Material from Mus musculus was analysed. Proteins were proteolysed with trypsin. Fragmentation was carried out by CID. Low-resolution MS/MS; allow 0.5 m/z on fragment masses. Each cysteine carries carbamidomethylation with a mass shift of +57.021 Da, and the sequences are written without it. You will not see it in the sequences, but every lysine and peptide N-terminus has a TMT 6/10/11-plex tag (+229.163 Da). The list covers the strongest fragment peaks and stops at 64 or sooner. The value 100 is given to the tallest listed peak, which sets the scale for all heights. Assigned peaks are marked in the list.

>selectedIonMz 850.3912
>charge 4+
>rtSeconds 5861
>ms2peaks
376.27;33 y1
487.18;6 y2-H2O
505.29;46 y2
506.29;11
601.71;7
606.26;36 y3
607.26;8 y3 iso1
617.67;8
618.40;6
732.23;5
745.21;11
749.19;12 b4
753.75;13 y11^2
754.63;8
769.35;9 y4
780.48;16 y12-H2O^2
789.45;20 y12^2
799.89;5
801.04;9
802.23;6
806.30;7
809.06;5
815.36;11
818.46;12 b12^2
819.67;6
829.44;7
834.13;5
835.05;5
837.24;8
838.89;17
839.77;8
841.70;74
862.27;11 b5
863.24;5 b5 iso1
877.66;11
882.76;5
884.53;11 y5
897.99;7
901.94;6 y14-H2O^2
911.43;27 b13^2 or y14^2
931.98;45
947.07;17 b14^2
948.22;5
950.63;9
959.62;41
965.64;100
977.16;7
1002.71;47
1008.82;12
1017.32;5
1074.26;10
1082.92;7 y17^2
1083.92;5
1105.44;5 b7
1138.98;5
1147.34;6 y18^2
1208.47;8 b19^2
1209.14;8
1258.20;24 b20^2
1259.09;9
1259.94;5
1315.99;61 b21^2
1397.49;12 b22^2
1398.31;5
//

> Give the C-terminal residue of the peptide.
Lysine, i.e. K.

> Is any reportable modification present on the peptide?
No modifications to list.

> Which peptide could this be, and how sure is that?
1. EFDQLDQENDDGWAGAHEEVDYTEK (99%)

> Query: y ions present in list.
y1, y2, y3, y4, y5, y11, y12, y17 and y18.